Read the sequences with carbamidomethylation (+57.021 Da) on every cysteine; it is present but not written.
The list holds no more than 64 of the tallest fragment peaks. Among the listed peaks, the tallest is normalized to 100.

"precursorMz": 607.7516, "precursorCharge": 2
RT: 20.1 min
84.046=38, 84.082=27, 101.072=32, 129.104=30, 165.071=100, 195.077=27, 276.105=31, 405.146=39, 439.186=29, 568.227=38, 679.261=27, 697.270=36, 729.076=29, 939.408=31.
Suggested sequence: M(ox)QEIEEM(diox)EK
Conf.: very likely
Not ruled out: none
Mods: oxidation on M1 and dioxidation on M7
Chemical formula: C47H79N11O22S2
Calculated mass: 1213.4843 Da
Precursor mass error: +3.6 ppm
Cleavages seen: 5 of 8
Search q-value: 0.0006
Protein: SRSF protein kinase 1 (SRPK1, Q96SB4)
Organism: Homo sapiens
Fragment annotation: 84.05 E-H2O immonium, 84.08 K-NH3 immonium, 101.07 Q immonium, 129.10 y1-H2O, 276.11 b2, 405.15 b3, 439.19 y3, 568.23 y4, 679.26 y5-H2O, 697.27 y5, 939.41 y7

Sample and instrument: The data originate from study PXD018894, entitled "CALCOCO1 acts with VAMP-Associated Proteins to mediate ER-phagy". Sample organism: Homo sapiens. Experimental condition: strain: Flp-In T-REx HEK293; material: cell lysate; genotype: stable expression of EGFP-CALCOCO1; treatment: bait: EGFP-CALCOCO1; extract: GFP immunoprecipitate. The protein sample was treated with trypsin for digestion. The spectra come from Q Exactive, and fragmentation was by HCD.